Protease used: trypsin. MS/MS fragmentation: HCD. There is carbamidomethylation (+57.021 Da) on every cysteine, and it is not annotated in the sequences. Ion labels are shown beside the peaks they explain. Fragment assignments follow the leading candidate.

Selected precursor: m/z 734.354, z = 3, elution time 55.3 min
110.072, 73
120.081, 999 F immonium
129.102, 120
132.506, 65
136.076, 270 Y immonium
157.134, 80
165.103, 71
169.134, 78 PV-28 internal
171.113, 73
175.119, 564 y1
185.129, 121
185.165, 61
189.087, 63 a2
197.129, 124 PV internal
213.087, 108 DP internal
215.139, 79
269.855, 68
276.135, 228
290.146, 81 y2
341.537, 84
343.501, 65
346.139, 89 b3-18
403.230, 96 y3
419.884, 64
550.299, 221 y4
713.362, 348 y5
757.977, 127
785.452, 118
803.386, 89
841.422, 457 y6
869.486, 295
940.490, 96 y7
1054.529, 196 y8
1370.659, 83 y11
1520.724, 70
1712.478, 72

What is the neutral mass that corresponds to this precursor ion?
Result 2200.040 Da; calc: (m/z − 1.00728) × 3.

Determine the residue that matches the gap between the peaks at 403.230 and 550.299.
The two peaks differ by 147.069; this matches phenylalanine (F), residue mass 147.068.

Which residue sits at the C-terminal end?
Arginine [R].

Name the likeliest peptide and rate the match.
- ESFGVDPVTSQNVQYFLDR, probability 99%

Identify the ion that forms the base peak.
The identity of the m/z 120.081 peak is F immonium: the immonium ion of phenylalanine.

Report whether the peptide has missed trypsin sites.
Count: 0.

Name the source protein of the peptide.
[Pyruvate dehydrogenase (acetyl-transferring)] kinase isozyme 1, mitochondrial (PDK1, Q15118, Homo sapiens), residues 165 to 183.

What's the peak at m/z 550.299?
m/z 550.299 = y4; the last 4 residues (FLDR), charge 1+.